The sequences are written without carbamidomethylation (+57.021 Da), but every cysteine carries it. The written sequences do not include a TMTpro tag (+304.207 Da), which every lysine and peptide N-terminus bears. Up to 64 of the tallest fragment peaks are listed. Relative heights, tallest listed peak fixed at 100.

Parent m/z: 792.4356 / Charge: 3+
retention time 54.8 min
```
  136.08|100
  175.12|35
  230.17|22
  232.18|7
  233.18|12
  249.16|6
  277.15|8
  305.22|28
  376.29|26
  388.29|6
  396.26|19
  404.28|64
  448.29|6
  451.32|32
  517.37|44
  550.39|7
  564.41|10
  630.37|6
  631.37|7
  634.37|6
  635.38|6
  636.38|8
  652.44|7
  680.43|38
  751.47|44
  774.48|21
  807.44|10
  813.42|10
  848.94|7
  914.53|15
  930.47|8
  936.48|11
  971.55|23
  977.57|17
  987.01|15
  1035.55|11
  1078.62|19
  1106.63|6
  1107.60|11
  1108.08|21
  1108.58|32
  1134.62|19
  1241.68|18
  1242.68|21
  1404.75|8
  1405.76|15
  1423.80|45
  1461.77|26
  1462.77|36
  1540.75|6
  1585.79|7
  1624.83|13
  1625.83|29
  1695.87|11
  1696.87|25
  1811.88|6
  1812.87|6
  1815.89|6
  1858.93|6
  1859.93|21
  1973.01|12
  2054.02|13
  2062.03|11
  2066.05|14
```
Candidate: VLYAYGYYTGEPSKR
Probability: 99%
Modified residues: only the fixed ones
From protein: Glutathione S-transferase 3, mitochondrial (MGST3, O14880)
Residues: 98-112
Protein's organism: Homo sapiens
Precursor neutral mass: 2374.285 Da
Order not fixed by the main ion series: G10-E11, P12-K14
Peaks accounted for:
136.08  Y immonium
404.28  b1
517.37  b2
751.47  b4
680.43  b3
1462.77  y10 13C
175.12  y1
305.22  tag ion
376.29  a1
1461.77  y10
971.55  b6
1242.68  y8 13C
774.48  y4-NH3
1078.62  y7
1134.62  b7
396.26  y4++
1241.68  y8
977.57  y6
914.53  b5
1624.83  y11
1695.87  y12
1404.75  y9
277.15  internal-LY
652.44  a3
1106.63  a7
249.16  internal-LY-CO
1858.93  y13

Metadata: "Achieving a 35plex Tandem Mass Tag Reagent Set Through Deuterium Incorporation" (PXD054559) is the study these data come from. This sample is of Homo sapiens origin. Conditions of this sample: material: cells. Digestion was done with trypsin. MS2 fragmentation method: HCD.